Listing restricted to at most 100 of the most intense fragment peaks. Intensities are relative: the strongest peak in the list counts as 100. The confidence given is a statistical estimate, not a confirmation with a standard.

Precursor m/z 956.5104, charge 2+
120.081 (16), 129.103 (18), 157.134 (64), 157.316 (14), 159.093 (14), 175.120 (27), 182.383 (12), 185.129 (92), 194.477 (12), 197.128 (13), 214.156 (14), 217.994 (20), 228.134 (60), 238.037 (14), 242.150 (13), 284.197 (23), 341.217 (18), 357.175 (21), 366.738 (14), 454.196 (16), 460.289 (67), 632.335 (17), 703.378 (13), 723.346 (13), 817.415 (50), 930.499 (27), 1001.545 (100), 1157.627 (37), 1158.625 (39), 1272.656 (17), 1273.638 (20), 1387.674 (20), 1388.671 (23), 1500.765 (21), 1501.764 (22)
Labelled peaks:
* 157.13 = a2
* 175.12 = y1
* 185.13 = b2
* 214.16 = internal QL-CO
* 228.13 = internal VQ
* 242.15 = internal QL
* 284.20 = b3
* 341.22 = internal IVQ
* 357.18 = internal QLD
* 460.29 = y4
* 632.34 = y6
* 703.38 = y7
* 817.42 = y8
* 930.50 = y9
* 1001.55 = y10
* 1157.63 = y12
* 1158.63 = y12+i
* 1272.66 = y13
* 1387.67 = y14
* 1388.67 = y14+i
* 1500.77 = y15
* 1501.76 = y15+i
Match: AIVQLDDGVAINAGDTLAR (prob. 99%)
PTMs: none
Precursor error: +0.0 ppm
Intensity explained: 80%
Bonds covered: 13 of 18
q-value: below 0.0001
Species: Proteus mirabilis

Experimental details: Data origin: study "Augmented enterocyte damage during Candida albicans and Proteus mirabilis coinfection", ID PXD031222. Organisms in this study: Candida albicans and Proteus mirabilis HI4320. Experimental condition: strain: HI4320; medium: KBM cell culture medium; treatment: none (unconditioned medium); time: 5 h. Enzyme used for proteolysis: trypsin. Analysis was carried out on Q Exactive HF.